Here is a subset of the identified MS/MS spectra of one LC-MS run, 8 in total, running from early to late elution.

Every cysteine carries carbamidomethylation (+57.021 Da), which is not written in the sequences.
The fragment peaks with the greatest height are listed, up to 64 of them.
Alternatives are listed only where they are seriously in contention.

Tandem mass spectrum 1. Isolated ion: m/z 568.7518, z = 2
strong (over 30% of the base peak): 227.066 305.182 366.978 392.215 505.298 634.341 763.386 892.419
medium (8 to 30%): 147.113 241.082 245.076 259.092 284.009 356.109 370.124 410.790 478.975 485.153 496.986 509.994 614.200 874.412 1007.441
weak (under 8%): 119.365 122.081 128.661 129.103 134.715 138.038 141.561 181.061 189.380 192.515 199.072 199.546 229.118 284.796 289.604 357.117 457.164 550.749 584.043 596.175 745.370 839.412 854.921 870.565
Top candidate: EDEEELSGTK (very strong, 99%)
Protein's organism: Homo sapiens
Peak annotations: y1-H2O (129.103) | y1 (147.113) | b2-H2O (227.066) | int. EE-H2O (241.082) | b2 (245.076) | int. EE (259.092) | y3 (305.182) | b3-H2O (356.109) | y4 (392.215) | b4-H2O (485.153) | y5 (505.298) | b5-H2O (614.200) | y6 (634.341) | y7-H2O (745.370) | y7 (763.386) | y8-H2O (874.412) | y8 (892.419)

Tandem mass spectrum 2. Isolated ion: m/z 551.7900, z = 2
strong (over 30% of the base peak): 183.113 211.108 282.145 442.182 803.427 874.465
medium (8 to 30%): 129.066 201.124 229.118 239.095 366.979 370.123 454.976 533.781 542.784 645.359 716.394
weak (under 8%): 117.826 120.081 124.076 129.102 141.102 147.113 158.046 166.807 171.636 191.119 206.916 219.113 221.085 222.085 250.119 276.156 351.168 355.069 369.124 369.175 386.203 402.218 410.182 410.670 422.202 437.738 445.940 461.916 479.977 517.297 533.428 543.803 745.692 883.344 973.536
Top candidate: [+42.0106]-SVASAQLQEK (very strong, 99%)
Protein's organism: Homo sapiens
Peak annotations: y1-H2O (129.102) | y1 (147.113) | a2 (201.124) | b2-H2O (211.108) | b2 (229.118) | y2 (276.156) | b3-H2O (282.145) | b4-H2O (369.175) | y3-H2O (386.203) | y7²⁺ (402.218) | y8²⁺ (437.738) | y4 (517.297) | parent-H2O²⁺ (542.784) | y5 (645.359) | y6 (716.394) | y7 (803.427) | y8 (874.465) | y9 (973.536)

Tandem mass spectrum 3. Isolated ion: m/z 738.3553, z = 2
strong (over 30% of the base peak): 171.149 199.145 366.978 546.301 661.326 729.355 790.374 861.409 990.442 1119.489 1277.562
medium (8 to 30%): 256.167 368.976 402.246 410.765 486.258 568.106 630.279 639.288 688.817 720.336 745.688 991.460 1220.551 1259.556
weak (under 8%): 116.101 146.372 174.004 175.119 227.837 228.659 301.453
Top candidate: VVGTEEAEDGSAGVR (very strong, 99%)
Protein's organism: Homo sapiens
Peak annotations: a2 (171.149) | y1 (175.119) | b2 (199.145) | b3 (256.167) | y4 (402.246) | b5 (486.258) | y6 (546.301) | y13-H2O²⁺ (630.279) | y13²⁺ (639.288) | y7 (661.326) | y14²⁺ (688.817) | parent-H2O²⁺ (729.355) | y8 (790.374) | y9 (861.409) | y10 (990.442) | y11 (1119.489) | y12 (1220.551) | y13-H2O (1259.556) | y13 (1277.562)

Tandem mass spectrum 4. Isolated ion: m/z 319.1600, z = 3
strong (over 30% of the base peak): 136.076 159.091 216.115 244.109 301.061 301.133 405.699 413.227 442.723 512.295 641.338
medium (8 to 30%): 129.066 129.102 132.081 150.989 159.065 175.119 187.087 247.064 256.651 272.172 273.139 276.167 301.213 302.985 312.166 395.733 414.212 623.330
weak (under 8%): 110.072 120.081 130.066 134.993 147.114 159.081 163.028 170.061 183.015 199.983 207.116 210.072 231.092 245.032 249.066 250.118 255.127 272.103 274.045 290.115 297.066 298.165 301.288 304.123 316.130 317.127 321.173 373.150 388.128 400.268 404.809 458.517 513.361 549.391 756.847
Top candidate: AGWEVHTR (strong, 90%)
Protein's organism: Homo sapiens
Peak annotations: immonium H (110.072) | b2 (129.066) | immonium W (159.091) | y1 (175.119) | y3²⁺ (207.116) | int. GW-CO (216.115) | int. GW (244.109) | y4²⁺ (256.651) | y2 (276.167) | y5-H2O²⁺ (312.166) | int. WE (316.130) | y5²⁺ (321.173) | int. GWE (373.150) | y6-NH3²⁺ (405.699) | y3 (413.227) | y6²⁺ (414.212) | y7²⁺ (442.723) | y4 (512.295) | y5-H2O (623.330) | y5 (641.338)

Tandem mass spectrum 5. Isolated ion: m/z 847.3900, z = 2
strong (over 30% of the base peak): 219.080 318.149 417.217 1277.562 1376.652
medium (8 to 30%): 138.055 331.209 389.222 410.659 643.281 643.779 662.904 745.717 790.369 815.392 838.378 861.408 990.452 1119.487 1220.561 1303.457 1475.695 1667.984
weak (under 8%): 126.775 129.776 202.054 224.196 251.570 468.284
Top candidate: AM[+15.9949]VVGTEEAEDGSAGVR (very strong, 99%)
Protein's organism: Homo sapiens
Peak annotations: b2 (219.080) | b3 (318.149) | y3 (331.209) | a4 (389.222) | b4 (417.217) | y8 (790.369) | parent-CH4SO²⁺ (815.392) | parent-H2O²⁺ (838.378) | y9 (861.408) | y10 (990.452) | y11 (1119.487) | y13 (1277.562) | y15 (1475.695)

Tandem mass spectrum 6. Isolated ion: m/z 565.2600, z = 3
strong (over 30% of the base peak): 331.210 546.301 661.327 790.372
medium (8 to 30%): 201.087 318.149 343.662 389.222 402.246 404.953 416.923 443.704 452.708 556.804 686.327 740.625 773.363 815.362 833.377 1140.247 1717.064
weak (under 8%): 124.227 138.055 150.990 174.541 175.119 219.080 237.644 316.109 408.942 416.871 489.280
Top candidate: AM[+15.9949]VVGTEEAEDGSAGVR (strong, 90%)
Protein's organism: Homo sapiens
Peak annotations: y1 (175.119) | int. EA (201.087) | b2 (219.080) | b3 (318.149) | y3 (331.210) | y4 (402.246) | y5 (489.280) | y6 (546.301) | y7 (661.327) | y8 (790.372) | b8-H2O (815.362) | b8 (833.377)

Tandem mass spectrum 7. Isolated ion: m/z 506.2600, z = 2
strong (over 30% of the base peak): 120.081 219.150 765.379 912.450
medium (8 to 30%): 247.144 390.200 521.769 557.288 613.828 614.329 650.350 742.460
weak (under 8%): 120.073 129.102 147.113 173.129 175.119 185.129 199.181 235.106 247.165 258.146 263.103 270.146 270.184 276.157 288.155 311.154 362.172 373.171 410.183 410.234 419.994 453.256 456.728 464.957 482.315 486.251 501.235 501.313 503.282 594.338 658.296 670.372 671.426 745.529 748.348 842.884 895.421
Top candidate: VFDFLNEK (strong, 90%)
Protein's organism: Homo sapiens
Peak annotations: immonium F (120.081) | y1-H2O (129.102) | y1 (147.113) | a2 (219.150) | int. FD-CO (235.106) | b2 (247.144) | y2-H2O (258.146) | int. FD (263.103) | y2 (276.157) | b3 (362.172) | y3-NH3 (373.171) | y3 (390.200) | y7²⁺ (456.728) | y4-NH3 (486.251) | y4 (503.282) | y5 (650.350) | y6-NH3 (748.348) | y6 (765.379) | y7-NH3 (895.421) | y7 (912.450)

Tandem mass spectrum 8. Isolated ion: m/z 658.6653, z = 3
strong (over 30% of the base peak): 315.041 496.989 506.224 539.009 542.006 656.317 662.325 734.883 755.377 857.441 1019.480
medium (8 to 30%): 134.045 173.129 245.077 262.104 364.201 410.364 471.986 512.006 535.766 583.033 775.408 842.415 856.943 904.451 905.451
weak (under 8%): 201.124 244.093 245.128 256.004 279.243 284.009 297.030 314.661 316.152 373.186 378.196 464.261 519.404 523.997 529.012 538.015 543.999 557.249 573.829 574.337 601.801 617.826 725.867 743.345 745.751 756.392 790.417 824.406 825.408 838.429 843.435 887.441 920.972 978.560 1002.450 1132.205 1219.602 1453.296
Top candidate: FSHGQVVSLDELRPFQD (very strong, 99%)
Protein's organism: Homo sapiens
Peak annotations: y1 (134.045) | int. SL-CO (173.129) | int. SL (201.124) | y2-H2O (244.093) | y2-NH3 (245.077) | int. PF (245.128) | y2 (262.104) | int. SLD (316.152) | int. PFQ (373.186) | b7²⁺ (378.196) | y4 (506.224) | b10²⁺ (535.766) | b5 (557.249) | b6 (656.317) | y5 (662.325) | b13-H2O²⁺ (725.867) | b13²⁺ (734.883) | b7 (755.377) | y6 (775.408) | b8-H2O (824.406) | b8-H2O iso1 (825.408) | b8 (842.415) | b15²⁺ (856.943) | b15²⁺ iso1 (857.441) | y7 (904.451) | y16-NH3²⁺ (905.451) | b16²⁺ (920.972) | y8-NH3 (1002.450) | y8 (1019.480) | y10 (1219.602)

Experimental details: Taxonomy: Homo sapiens. For these spectra the fragmentation method was HCD.